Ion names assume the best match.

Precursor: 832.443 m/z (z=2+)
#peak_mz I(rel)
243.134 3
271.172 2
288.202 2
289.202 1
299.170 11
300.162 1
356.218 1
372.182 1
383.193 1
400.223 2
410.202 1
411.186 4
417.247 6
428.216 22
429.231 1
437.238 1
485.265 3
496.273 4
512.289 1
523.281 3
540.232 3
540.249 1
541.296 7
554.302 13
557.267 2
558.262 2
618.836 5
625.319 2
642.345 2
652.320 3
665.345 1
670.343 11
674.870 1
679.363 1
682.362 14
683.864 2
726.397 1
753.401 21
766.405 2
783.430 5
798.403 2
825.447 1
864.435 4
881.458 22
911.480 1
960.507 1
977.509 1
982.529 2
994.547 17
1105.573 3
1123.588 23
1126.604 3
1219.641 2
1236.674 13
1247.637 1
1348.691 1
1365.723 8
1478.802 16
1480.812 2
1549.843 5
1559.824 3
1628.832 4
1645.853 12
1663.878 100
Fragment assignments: 243.13 (int LE), 271.17 (a3+), 288.20 (y2+), 299.17 (b3+), 356.22 (int LEI), 400.22 (y3-NH3+), 410.20 (b4-H2O+), 411.19 (b4-NH3+), 417.25 (y3+), 428.22 (b4+), 485.27 (int LEIE), 523.28 (b5-H2O+), 541.30 (b5+), 554.30 (y4+), 618.84 (y10++), 642.35 (a6+), 652.32 (b6-H2O+), 665.35 (y5-NH3+), 670.34 (b6+), 682.36 (y5+), 753.40 (y6+), 766.41 (b7-NH3+), 783.43 (b7+), 864.44 (y7-NH3+), 881.46 (y7+), 911.48 (b8+), 977.51 (y8-NH3+), 982.53 (b9+), 994.55 (y8+), 1105.57 (y9-H2O+), 1123.59 (y9+), 1219.64 (y10-NH3+), 1236.67 (y10+), 1247.64 (b11+), 1348.69 (y11-NH3+), 1365.72 (y11+), 1478.80 (y12+), 1549.84 (y13+), 1663.88 (p+)
What it could be: {"NALEIELQAQHELR": 0.99}
Modifications: none; Calculated monoisotopic mass: 1662.8689 Da; Intensity explained: 86%; Backbone bonds with an ion: 12 of 13; Source protein: Keratin, type I cuticular Ha3-I (Krt33a, Q8K0Y2); Organism: Mus musculus; Neutral mass: 1662.871 Da; Residues whose order the peaks leave open: L13-R14

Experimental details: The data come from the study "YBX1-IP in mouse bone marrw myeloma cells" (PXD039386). Sample from Mus musculus. Recorded for this sample: material: bone marrow myeloma cells; treatment: immunoprecipitation with anti-YBX1 antibody; extract: YBX1 immunoprecipitate, in-gel trypsin digest. Peptides were produced with trypsin as the protease. Mass spectrometer Q Exactive HF, fragmentation CID.